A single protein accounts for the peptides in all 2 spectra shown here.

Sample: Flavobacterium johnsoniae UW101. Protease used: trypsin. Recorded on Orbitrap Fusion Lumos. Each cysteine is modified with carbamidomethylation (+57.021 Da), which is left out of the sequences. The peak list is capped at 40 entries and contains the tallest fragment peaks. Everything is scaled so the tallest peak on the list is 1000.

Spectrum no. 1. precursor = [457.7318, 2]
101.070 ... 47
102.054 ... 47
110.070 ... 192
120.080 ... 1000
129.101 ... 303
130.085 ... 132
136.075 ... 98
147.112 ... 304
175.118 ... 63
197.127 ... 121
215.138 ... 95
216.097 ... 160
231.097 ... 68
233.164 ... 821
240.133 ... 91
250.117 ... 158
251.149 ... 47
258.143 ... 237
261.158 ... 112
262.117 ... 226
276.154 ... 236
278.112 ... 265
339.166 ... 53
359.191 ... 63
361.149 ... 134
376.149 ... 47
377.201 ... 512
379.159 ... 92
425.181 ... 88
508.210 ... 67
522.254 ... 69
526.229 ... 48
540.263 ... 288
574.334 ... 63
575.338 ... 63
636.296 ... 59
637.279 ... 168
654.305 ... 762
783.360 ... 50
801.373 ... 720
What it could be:
  LFNYTEK, probability 99%
Assigned peaks: 120.080: Imm-F | 233.164: a2+ | 654.305: y5+ | 801.373: y6+ | 377.201: y3+ | 147.112: y1+ | 129.101: y1-H2O+ | 540.263: y4+ | 278.112: internal NY | 258.143: y2-H2O+ | 276.154: y2+ | 262.117: internal FN | 637.279: y5-NH3+ | 250.117: internal NY-CO | 361.149: internal NYT-H2O | 130.085: y1-NH3+ | 261.158: b2+ | 136.075: Imm-Y | 379.159: internal NYT | 425.181: internal FNY | 522.254: y4-H2O+ | 231.097: internal TE | 359.191: y3-H2O+ | 636.296: y5-H2O+ | 783.360: y6-H2O+ | 526.229: internal FNYT | 102.054: Imm-E

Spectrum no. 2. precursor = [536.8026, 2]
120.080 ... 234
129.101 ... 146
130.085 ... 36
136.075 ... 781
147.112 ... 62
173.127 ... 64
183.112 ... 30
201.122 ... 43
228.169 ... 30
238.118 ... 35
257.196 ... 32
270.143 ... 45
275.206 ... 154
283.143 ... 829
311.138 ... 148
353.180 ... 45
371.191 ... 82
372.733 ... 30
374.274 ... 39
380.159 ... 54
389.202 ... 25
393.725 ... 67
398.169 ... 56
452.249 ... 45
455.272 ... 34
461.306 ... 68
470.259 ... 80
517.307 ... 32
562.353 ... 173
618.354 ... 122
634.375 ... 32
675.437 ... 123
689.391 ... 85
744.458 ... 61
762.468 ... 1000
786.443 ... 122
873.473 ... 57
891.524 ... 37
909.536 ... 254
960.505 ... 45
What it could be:
  YFSLTSVKK, probability 99%
Assigned peaks: 762.468: y7+ | 283.143: a2+ | 136.075: Imm-Y | 909.536: y8+ | 120.080: Imm-F | 562.353: y5+ | 275.206: y2+ | 311.138: b2+ | 129.101: y1-H2O+ | 675.437: y6+ | 461.306: y4+ | 173.127: internal SL-CO | 147.112: y1+ | 744.458: y7-H2O+ | 398.169: b3+ | 380.159: b3-H2O+ | 201.122: internal SL | 374.274: y3+ | 891.524: y8-H2O+ | 130.085: y1-NH3+ | 455.272: y8++ | 257.196: y2-H2O+ | 228.169: internal VK | 372.733: y7-H2O++ | 183.112: internal SL-H2O | 389.202: internal SLTS

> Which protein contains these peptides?
Alpha-glycosyltransferase-like protein Glycosyltransferase family 4 (Fjoh_0338, A5FN53).

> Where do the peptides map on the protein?
YFSLTSVKK (90-98), LFNYTEK (206-212).

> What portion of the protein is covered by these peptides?
16/392 residues (4%).